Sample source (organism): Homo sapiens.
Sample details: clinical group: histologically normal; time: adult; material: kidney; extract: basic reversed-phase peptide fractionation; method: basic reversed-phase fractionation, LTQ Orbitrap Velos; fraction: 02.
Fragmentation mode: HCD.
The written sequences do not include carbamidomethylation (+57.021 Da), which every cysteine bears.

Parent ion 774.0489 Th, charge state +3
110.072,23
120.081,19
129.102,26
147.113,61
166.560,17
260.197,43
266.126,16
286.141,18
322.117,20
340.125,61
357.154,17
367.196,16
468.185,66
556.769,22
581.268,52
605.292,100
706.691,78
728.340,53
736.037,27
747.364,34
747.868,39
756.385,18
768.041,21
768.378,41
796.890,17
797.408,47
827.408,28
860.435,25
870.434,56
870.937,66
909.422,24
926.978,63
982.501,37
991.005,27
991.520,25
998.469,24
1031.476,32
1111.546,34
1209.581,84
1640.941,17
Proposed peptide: DSHQLFVGNLPHDIDENELK
Match confidence: 99%
Could also be: -
Calculated mass: 2319.1131 Da
Bonds covered: 13 of 19
Protein: Ras GTPase-activating protein-binding protein 2 (G3BP2, Q9UN86)
Location: 329-348
Measured neutral mass: 2319.125 Da
Order taken from the database: D1-S2, G8-N9, H12-D13, I14-E16, N17-E18
Peak identities:
147.113 y1
260.197 y2
860.435 y7
556.769 y9++
1209.581 y10
605.292 y10++
870.434 y15++
926.978 y16++
991.005 y17++
706.691 y18+++
340.125 b3
468.185 b4
581.268 b5
728.340 b6
827.408 b7
998.469 b9
1111.546 b10
909.422 b16++
129.102 y1-H2O
982.501 y17-NH3++
322.117 b3-H2O
768.041 precursor-H2O+++
266.126 internal-HQ
110.072 imm(H)
120.081 imm(F)
768.378 precursor-H2O+++ iso1
870.937 y15++ iso1